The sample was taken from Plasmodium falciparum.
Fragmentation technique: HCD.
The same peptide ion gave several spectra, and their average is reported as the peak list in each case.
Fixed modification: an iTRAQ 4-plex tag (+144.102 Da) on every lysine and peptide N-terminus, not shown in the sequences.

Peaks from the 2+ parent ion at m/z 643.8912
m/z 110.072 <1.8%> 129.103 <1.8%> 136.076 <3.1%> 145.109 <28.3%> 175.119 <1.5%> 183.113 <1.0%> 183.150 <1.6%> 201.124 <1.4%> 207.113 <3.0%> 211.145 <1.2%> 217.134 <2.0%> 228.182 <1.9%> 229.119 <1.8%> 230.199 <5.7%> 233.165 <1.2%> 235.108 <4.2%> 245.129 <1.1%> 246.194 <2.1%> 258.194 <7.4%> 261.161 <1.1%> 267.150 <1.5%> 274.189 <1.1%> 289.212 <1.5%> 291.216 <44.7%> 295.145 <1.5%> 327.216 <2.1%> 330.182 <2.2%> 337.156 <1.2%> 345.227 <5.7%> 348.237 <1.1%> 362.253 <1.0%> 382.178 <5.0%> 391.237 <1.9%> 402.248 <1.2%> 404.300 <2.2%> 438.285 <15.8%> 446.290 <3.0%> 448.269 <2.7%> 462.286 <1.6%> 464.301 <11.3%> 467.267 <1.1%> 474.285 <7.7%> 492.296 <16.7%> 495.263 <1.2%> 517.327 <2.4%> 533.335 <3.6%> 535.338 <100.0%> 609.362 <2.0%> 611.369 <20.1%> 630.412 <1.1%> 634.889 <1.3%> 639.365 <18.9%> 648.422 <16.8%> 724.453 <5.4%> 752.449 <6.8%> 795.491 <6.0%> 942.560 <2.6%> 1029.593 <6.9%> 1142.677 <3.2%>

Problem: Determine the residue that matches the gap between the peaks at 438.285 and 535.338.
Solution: The spacing comes out at 97.053. That corresponds to proline (P), residue mass 97.053.

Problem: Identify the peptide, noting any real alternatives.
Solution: ISFFLPFK
P(correct): 0.99

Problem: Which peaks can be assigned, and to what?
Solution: 535.338 is y3 | 291.216 is y1 | 145.109 is tag ion | 611.369 is a4 | 639.365 is b4 | 648.422 is y4 | 492.296 is b3 | 438.285 is y2 | 464.301 is a3 | 474.285 is b3-H2O | 258.194 is b1 | 1029.593 is y7 | 752.449 is b5 | 795.491 is y5 | 230.199 is a1 | 345.227 is b2 | 724.453 is a5 | 382.178 is int(SFF) | 235.108 is int(SF) | 207.113 is int(SF-CO) | 942.560 is y6 | 517.327 is y3-H2O | 327.216 is b2-H2O | 217.134 is int(PF-CO) | 183.150 is int(LP-CO) | 295.145 is int(FF) | 267.150 is int(FF-CO) | 634.889 is p-H2O^2 | 233.165 is int(FL-CO) | 211.145 is int(LP) | 495.263 is int(SFFL) | 261.161 is int(FL) | 630.412 is y4-H2O | 274.189 is y1-NH3 | 245.129 is int(PF)

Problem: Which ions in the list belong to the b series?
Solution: b1, b2, b3, b4 and b5.

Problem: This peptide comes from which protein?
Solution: Multidrug resistance protein 1 (PF3D7_0523000, Q7K6A5), residues 40 to 47.

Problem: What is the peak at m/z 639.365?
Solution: The signal at m/z 639.365 corresponds to b4, namely the first 4 residues (ISFF), charge 1+.

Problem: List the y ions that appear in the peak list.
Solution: y1, y2, y3, y4, y5, y6 and y7.